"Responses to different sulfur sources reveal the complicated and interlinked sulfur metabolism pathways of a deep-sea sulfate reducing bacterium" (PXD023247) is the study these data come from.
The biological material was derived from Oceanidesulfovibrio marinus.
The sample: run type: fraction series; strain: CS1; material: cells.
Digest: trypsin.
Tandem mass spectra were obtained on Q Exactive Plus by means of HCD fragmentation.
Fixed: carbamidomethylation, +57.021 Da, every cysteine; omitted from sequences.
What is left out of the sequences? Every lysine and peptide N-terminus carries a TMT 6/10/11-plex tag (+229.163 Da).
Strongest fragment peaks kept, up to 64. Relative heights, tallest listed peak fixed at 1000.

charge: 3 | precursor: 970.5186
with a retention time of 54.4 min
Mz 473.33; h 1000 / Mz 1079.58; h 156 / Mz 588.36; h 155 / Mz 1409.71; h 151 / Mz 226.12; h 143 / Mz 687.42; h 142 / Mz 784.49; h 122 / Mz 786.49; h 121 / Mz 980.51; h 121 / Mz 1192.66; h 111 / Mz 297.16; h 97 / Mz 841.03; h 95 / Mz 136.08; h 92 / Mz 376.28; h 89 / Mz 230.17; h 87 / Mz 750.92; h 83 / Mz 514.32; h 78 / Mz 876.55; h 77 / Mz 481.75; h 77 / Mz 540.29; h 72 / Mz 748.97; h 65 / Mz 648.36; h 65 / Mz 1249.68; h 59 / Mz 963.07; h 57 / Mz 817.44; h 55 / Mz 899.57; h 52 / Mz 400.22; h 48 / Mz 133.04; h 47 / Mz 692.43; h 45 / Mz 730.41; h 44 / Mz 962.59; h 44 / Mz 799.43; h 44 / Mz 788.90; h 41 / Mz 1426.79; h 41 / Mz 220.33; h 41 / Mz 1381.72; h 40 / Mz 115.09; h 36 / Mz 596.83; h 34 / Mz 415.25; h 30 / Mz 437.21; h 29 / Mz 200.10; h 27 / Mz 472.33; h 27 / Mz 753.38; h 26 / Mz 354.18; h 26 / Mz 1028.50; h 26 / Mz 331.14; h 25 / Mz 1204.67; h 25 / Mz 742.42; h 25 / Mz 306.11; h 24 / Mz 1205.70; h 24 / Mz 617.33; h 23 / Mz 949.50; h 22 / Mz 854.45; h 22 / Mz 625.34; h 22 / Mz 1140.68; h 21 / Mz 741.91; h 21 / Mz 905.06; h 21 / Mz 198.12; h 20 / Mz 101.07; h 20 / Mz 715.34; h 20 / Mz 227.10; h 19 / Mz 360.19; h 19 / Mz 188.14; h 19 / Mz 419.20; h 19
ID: GLGCLSYVLGCPQAGTM(ox)IVVDPK - 0.99
Elemental formula: C122[13C]8H215N29[15N]2O37S3
Calculated monoisotopic mass: 2908.5266 Da
Precursor mass error: +2.5 ppm
Explained intensity: 70%
Bond coverage: 15 of 22
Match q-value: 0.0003
Neutral mass: 2908.534 Da
Peptide ends: one end was not made by the enzyme
Labelled peaks:
Mz 473.33; h 1000; annotation y2 / Mz 1079.58; h 156; annotation b8 / Mz 588.36; h 155; annotation y3 / Mz 1409.71; h 151; annotation b11 / Mz 226.12; h 143; annotation int(PQ) / Mz 687.42; h 142; annotation y4 / Mz 784.49; h 122; annotation ? / Mz 786.49; h 121; annotation y5 / Mz 980.51; h 121; annotation b7 / Mz 1192.66; h 111; annotation b9 / Mz 297.16; h 97; annotation int(PQA) / Mz 841.03; h 95; annotation ? / Mz 136.08; h 92; annotation immonium Y / Mz 376.28; h 89; annotation y1 / Mz 230.17; h 87; annotation tag ion / Mz 750.92; h 83; annotation y12++ / Mz 514.32; h 78; annotation ? / Mz 876.55; h 77; annotation ? / Mz 481.75; h 77; annotation ? / Mz 540.29; h 72; annotation ? / Mz 748.97; h 65; annotation ? / Mz 648.36; h 65; annotation ? / Mz 1249.68; h 59; annotation b10 / Mz 963.07; h 57; annotation ? / Mz 817.44; h 55; annotation b6 / Mz 899.57; h 52; annotation y6 / Mz 400.22; h 48; annotation ? / Mz 133.04; h 47; annotation immonium C(cam) / Mz 692.43; h 45; annotation ? / Mz 730.41; h 44; annotation b5 / Mz 962.59; h 44; annotation ? / Mz 799.43; h 44; annotation b6-H2O / Mz 788.90; h 41; annotation ? / Mz 1426.79; h 41; annotation ? / Mz 220.33; h 41; annotation ? / Mz 1381.72; h 40; annotation a11 / Mz 115.09; h 36; annotation ? / Mz 596.83; h 34; annotation ? / Mz 415.25; h 30; annotation ? / Mz 437.21; h 29; annotation ? / Mz 200.10; h 27; annotation int(QA) / Mz 472.33; h 27; annotation ? / Mz 753.38; h 26; annotation ? / Mz 354.18; h 26; annotation int(PQAG) / Mz 1028.50; h 26; annotation ? / Mz 331.14; h 25; annotation int(LGC) / Mz 1204.67; h 25; annotation y9 / Mz 742.42; h 25; annotation y12-H2O++ isotope / Mz 306.11; h 24; annotation int(GTM(ox)) / Mz 1205.70; h 24; annotation ? / Mz 617.33; h 23; annotation b4 / Mz 949.50; h 22; annotation ? / Mz 854.45; h 22; annotation ? / Mz 625.34; h 22; annotation ? / Mz 1140.68; h 21; annotation y9-CH4SO / Mz 741.91; h 21; annotation y12-H2O++ / Mz 905.06; h 21; annotation ? / Mz 198.12; h 20; annotation int(PQ-CO) / Mz 101.07; h 20; annotation immonium Q / Mz 715.34; h 20; annotation ? / Mz 227.10; h 19; annotation ? / Mz 360.19; h 19; annotation int(M(ox)IV) / Mz 188.14; h 19; annotation ? / Mz 419.20; h 19; annotation int(GTM(ox)I)